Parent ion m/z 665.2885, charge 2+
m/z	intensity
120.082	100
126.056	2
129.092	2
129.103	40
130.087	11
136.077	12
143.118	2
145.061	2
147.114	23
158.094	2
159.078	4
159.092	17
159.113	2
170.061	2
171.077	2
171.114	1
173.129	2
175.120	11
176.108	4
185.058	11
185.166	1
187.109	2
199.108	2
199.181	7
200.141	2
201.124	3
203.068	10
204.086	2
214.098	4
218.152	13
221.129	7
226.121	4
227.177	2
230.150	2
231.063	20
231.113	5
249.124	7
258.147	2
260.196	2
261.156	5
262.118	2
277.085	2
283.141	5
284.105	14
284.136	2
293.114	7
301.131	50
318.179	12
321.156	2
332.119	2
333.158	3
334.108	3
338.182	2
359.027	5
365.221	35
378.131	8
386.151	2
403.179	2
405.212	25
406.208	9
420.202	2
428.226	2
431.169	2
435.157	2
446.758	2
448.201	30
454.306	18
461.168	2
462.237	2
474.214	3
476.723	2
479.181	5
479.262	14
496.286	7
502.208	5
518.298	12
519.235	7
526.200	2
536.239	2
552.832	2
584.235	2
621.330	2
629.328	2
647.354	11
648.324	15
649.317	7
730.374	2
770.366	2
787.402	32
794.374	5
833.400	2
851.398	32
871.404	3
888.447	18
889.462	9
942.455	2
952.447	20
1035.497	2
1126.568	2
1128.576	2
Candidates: {"DDFTGM(+15.99)ELSGNK": 0.99}
Modified residues: oxidation on M6
Monoisotopic mass: 1328.5554 Da
Precursor error: +5.3 ppm
Matched intensity: 47%
Bond coverage: 9 of 11
Measured neutral mass: 1328.562 Da
Identified fragments: 120.082: Imm-F, 129.103: y1-H2O, 130.087: y1-NH3, 147.114: y1, 203.068: a2, 231.063: b2, 258.147: internal LSG, 261.156: y2, 318.179: y3, 334.108: internal GM(+15.99)E, 378.131: b3, 405.212: y4, 435.157: internal TGM(+15.99)E, 461.168: b4-H2O, 476.723: y9++, 479.181: b4, 518.298: y5, 629.328: y6-H2O, 730.374: y7-CH4SO, 787.402: y8-CH4SO, 794.374: y7, 851.398: y8, 888.447: y9-CH4SO, 952.447: y9

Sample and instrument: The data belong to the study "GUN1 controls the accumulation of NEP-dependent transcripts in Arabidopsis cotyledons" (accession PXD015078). Material from Arabidopsis thaliana was analysed. Sample conditions: strain: Col-0; genotype: wild type; material: seedlings (cotyledons); treatment: lincomycin; time: 6 days after sowing; extract: soluble protein fraction. Enzyme used for proteolysis: trypsin. Spectra were acquired on Q Exactive.